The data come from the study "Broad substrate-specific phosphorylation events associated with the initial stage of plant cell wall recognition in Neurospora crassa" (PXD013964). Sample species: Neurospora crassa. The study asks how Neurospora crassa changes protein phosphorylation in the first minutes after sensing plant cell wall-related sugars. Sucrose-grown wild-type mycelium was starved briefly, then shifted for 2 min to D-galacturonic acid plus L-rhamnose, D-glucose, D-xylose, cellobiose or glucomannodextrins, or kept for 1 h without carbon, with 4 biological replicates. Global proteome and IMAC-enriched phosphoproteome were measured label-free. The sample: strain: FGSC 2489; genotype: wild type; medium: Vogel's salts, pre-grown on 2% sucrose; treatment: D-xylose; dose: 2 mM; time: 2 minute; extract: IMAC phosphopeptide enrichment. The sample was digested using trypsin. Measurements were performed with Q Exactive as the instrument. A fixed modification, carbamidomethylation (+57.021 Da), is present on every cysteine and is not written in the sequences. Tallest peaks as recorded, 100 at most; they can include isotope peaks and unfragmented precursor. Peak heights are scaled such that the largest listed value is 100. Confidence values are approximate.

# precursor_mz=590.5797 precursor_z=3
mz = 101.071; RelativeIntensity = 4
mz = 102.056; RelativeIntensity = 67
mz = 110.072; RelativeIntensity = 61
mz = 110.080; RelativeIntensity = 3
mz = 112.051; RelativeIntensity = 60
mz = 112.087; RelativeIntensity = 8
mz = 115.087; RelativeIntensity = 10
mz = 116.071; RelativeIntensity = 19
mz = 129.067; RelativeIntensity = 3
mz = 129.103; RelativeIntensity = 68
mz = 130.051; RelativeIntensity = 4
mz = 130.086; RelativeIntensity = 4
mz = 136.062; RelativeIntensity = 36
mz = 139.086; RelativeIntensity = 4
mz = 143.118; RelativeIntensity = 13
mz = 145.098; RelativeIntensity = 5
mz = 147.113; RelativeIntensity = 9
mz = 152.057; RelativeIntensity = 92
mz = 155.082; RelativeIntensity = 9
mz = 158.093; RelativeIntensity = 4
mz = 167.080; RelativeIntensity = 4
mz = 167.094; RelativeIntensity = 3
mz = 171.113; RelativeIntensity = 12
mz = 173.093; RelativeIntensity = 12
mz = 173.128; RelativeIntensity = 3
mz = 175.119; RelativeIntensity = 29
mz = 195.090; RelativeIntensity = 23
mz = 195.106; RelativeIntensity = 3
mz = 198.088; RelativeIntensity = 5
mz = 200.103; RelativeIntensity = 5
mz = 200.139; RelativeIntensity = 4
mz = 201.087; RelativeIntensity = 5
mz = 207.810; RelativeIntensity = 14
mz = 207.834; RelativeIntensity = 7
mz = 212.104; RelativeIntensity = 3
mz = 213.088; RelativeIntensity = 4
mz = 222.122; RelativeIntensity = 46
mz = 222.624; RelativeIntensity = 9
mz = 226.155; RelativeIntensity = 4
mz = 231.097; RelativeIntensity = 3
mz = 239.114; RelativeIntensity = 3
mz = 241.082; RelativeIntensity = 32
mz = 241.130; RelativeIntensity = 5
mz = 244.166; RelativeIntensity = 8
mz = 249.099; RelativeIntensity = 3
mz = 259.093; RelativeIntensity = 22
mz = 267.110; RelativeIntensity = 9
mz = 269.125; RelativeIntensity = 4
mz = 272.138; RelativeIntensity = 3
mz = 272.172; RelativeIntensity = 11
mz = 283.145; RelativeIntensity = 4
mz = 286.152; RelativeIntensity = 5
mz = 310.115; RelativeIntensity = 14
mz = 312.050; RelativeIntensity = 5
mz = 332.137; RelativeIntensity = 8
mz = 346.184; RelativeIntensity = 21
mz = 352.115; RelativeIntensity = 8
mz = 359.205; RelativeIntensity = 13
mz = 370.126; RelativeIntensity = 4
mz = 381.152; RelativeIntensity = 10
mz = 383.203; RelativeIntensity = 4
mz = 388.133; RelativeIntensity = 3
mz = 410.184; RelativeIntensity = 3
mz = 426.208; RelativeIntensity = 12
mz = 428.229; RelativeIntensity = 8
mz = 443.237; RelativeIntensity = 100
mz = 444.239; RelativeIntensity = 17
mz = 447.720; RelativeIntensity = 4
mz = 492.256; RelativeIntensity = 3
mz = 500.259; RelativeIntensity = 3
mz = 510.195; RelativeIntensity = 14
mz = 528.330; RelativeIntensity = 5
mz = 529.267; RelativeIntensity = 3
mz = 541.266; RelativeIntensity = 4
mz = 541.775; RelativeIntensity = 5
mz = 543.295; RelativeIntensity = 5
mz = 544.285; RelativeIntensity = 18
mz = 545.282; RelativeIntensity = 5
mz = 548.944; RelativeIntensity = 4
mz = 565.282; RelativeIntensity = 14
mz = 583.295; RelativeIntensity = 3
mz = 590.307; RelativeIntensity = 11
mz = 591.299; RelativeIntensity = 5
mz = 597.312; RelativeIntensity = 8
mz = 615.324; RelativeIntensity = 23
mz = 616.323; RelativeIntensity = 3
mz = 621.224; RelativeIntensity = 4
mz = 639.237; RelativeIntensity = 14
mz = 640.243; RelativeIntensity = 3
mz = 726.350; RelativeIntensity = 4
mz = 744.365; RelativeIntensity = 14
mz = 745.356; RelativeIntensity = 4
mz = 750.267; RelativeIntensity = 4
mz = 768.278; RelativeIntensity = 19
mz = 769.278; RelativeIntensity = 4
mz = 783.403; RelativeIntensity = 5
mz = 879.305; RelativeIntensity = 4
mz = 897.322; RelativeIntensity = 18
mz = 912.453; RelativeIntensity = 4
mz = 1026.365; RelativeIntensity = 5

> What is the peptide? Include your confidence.
GHDAEEEEEEATPGGGR (confident, 99%)

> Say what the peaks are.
{"102.056": "immonium E", "110.072": "immonium H", "112.087": "immonium R-NH3", "158.093": "y1-NH3", "167.094": "a2", "175.119": "y1", "195.090": "b2", "212.104": "int(PGG)", "222.122": "y5++", "222.624": "y5++ isotope", "269.125": "int(PGGG)", "272.138": "y3-NH3", "310.115": "b3", "346.184": "y4", "370.126": "int(EEE-H2O)", "381.152": "b4", "388.133": "int(EEE)", "426.208": "y5-NH3", "443.237": "y5", "444.239": "y5 isotope", "510.195": "b5", "544.285": "y6", "597.312": "y7-H2O", "615.324": "y7", "616.323": "y7 isotope", "621.224": "b6-H2O", "639.237": "b6", "640.243": "b6 isotope", "726.350": "y8-H2O", "744.365": "y8", "750.267": "b7-H2O", "768.278": "b7", "769.278": "b7 isotope", "879.305": "b8-H2O", "897.322": "b8", "1026.365": "b9"}

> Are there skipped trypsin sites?
None were missed.

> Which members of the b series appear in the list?
b2, b3, b4, b5, b6, b7, b8 and b9.

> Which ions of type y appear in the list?
y1, y4, y5, y6, y7 and y8.

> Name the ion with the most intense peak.
m/z 443.237 = y5; the last 5 residues (PGGGR), charge 1+.